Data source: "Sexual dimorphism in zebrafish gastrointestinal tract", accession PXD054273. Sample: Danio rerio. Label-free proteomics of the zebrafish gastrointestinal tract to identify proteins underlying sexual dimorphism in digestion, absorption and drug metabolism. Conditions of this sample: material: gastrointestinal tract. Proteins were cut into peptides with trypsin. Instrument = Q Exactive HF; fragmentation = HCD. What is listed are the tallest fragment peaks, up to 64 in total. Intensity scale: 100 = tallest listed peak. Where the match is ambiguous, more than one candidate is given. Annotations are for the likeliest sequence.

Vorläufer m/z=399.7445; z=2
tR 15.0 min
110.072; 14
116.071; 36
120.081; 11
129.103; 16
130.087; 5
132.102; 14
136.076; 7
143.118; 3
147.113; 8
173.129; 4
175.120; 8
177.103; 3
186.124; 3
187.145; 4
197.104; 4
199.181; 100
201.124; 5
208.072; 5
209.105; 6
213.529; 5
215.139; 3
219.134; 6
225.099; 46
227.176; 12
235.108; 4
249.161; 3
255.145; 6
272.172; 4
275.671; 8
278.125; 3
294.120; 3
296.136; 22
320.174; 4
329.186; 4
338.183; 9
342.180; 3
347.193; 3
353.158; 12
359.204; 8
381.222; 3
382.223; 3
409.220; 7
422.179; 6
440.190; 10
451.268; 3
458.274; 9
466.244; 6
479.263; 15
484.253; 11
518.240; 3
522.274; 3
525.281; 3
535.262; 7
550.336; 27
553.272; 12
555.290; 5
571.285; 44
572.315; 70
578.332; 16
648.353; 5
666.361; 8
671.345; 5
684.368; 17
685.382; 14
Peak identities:
175.120: y1
199.181: a2
227.176: b2
255.145: y2-NH3
272.172: y2
342.180: y3-NH3
359.204: y3
458.274: y4
555.290: y5-NH3
572.315: y5
Top candidate: LINVSPR
Match confidence: 99%
PTMs: none
Error: -1.9 ppm
Backbone bonds with an ion: 5 of 6
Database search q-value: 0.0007
Source protein: Macrophage-stimulating protein receptor isoform X1 (mst1ra, A0AC58JVN8)
Protein positions: 498-504